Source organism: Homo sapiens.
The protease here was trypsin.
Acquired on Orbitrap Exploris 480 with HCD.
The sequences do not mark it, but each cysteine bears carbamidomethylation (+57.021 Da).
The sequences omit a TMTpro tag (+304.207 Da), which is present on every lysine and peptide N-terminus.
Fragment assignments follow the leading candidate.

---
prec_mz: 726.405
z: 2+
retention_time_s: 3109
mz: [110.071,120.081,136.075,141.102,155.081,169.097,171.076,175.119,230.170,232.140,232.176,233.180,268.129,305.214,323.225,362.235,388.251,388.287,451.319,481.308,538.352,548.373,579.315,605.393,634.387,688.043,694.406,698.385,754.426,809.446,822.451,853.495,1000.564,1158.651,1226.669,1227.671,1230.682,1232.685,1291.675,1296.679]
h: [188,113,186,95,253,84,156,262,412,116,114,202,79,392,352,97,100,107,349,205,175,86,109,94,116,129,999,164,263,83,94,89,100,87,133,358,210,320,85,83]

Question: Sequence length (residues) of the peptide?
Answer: Residue count: 7.

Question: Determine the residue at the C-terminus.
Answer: The residue is lysine (K).

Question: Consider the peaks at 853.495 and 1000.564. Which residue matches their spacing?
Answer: gap=147.069; residue=phenylalanine (F); residue mass=147.068

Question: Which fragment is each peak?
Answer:
451.319 → y1
538.352 → y2
754.426 → y4
853.495 → y5
1000.564 → y6
698.385 → b3
634.387 → b3-CH4SO
694.406 → prec-CH4SO++
120.081 → imm F
305.214 → whole tag

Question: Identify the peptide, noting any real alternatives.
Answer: M[Oxidation]FVSESK
Estimated probability: 0.99
Other possibilities: none

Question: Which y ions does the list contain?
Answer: y1, y2, y4, y5 and y6.

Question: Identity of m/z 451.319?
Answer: The signal at m/z 451.319 corresponds to y1, namely the last residue (K), charge 1+.

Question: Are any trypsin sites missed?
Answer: No site was missed.